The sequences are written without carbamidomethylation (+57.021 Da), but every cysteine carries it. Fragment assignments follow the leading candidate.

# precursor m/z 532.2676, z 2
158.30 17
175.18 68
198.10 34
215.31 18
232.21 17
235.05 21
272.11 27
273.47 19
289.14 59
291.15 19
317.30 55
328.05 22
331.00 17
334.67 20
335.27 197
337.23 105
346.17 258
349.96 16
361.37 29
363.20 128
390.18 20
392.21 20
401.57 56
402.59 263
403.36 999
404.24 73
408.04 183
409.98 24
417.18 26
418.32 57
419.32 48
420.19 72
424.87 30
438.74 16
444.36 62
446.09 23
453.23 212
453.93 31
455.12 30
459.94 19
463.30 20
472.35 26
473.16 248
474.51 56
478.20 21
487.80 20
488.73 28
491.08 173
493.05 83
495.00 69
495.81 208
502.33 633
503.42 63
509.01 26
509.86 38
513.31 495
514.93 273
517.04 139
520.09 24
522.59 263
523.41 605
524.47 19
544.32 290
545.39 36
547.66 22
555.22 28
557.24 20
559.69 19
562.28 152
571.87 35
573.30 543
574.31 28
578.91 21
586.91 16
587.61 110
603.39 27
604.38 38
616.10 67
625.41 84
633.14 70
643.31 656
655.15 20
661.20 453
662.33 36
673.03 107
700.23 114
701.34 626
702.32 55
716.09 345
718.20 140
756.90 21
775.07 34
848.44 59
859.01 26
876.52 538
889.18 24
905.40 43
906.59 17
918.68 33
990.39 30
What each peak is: 175.18: y(1) +R; 289.14: y(2) +N; 346.17: y(3) +G; 403.36: y(4) +G; 502.33: y(5) +V; 573.30: y(6) +A; 701.34: y(8) +GA; 848.44: y(9) +F; 905.40: y(10) +G; 453.23: y(10)++; 363.20: b(4); 420.19: b(5) +G; 491.08: b(6) +A; 562.28: b(7) +A; 661.20: b(8) +V; 718.20: b(9) +G; 272.11: y(2)-NH3; 198.10: b(3)-H2O; 473.16: b(6)-H2O; 544.32: b(7)-H2O; 643.31: b(8)-H2O; 700.23: b(9)-H2O; 335.27: a(4); 523.41: precursor-H2O++; 404.24: y(4) M+1; 503.42: y(5) M+1; 545.39: b(7)-H2O M+1; 574.31: y(6) M+1; 662.33: b(8) M+1; 702.32: y(8) M+1; 906.59: y(10) M+1
Match: ASGFGAAVGGNR
Assignment confidence: very high
Alternative assignments: -
PTMs: none
Molecular formula: C44H70N16O15
Theoretical neutral mass: 1062.5207 Da
Share of listed intensity explained: 60%
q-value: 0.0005
From protein: Major ampullate spidroin 3B variant 1 (MaSp3B1, A0A8X6QY90)
Protein positions: 590-601
Organism: Nephila pilipes
Neutral mass: 1062.521 Da
Termini: one end was not made by the enzyme

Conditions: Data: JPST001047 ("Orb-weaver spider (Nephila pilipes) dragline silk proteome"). The sample was prepared from Nephila pilipes. Sample conditions: material: dragline silk. Proteolysis: trypsin. The experiment used LTQ Orbitrap as its mass spectrometer. Low-resolution MS/MS; allow 0.5 m/z on fragment masses.